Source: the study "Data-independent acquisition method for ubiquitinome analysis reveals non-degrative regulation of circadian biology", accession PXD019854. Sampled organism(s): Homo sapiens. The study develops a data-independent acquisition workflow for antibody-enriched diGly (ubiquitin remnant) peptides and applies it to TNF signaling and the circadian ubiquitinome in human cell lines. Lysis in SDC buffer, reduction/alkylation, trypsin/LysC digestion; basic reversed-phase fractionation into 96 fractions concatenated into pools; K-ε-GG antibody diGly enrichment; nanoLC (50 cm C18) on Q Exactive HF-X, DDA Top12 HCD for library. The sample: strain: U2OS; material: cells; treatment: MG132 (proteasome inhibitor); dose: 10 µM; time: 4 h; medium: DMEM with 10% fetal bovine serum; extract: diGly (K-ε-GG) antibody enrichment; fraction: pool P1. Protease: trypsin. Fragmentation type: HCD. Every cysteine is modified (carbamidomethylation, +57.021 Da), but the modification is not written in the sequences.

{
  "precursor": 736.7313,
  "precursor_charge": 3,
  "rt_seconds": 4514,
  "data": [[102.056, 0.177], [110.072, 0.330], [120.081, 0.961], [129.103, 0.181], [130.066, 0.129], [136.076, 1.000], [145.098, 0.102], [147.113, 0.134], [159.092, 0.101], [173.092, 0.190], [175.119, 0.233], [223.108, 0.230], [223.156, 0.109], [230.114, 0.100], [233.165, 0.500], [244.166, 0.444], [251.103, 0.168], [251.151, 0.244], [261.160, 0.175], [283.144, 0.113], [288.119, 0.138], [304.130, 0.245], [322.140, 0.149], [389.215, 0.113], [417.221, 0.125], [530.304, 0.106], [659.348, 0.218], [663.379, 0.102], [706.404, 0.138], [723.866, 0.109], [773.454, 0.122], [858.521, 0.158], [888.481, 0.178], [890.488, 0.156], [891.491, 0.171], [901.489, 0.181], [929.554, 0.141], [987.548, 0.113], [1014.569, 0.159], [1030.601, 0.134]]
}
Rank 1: HLVGLWTADNATATNLLK(+114.04)R - strong
Modifications: a diglycine remnant of ubiquitin on K18
Elemental formula: C97H158N30O29
Mass error: -4.1 ppm
Share of listed intensity explained: 22%
Backbone bonds with an ion: 7 of 18
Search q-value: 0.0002
Protein match: DnaJ homolog subfamily C member 13 (DNAJC13, O75165)
Position in protein: 636-654
Neutral mass: 2207.172 Da
Residues the ladder does not order: H1-L2, V3-G4, L5-W6, T7-A11, T14-K18
Ion assignments: 110.072: imm. H; 159.092: imm. W; 175.119: y1; 223.156: a2; 251.151: b2; 288.119: int(TAD); 706.404: b6; 858.521: y6; 901.489: y15 2+; 929.554: y7; 1030.601: y8